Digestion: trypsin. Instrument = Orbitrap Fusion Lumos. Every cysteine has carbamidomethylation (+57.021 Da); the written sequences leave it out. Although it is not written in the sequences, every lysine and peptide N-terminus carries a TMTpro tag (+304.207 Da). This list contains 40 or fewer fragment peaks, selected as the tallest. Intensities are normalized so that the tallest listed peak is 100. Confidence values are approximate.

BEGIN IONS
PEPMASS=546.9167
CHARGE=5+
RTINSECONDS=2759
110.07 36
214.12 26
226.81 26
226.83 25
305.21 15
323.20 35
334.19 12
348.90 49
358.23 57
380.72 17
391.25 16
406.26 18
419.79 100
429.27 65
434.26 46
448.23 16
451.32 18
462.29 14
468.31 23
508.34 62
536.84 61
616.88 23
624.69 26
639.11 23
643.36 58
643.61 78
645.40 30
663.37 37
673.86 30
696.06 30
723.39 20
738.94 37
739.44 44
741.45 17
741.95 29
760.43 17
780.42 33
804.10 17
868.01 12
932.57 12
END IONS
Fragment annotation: no assignments
Candidate: not identified